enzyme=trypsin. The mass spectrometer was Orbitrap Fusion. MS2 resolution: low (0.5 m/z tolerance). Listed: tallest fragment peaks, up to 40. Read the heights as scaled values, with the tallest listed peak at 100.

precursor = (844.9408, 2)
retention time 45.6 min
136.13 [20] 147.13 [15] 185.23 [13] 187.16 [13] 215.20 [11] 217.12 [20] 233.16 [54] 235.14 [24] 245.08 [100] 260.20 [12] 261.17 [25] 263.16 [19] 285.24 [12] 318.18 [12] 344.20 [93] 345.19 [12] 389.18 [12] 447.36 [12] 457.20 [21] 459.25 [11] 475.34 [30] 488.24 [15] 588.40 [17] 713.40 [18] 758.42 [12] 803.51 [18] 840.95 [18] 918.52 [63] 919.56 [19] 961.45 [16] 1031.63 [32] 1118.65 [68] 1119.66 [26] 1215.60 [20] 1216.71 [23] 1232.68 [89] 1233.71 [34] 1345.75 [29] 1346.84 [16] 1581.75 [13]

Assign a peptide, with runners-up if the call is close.
1. DEVLNSIDNTLSQLK - 99%

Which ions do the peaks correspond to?
b2: 245.08
b3: 344.20
y11: 1232.68
y10: 1118.65
y8: 918.52
y11+i: 1233.71
y9: 1031.63
y4: 475.34
y12: 1345.75
y10+i: 1119.66
b4: 457.20
y11-17: 1215.60
a2: 217.12
y8+i: 919.56
y7: 803.51
y5: 588.40
y12+i: 1346.84
y1: 147.13
y2: 260.20

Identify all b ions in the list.
b2, b3 and b4.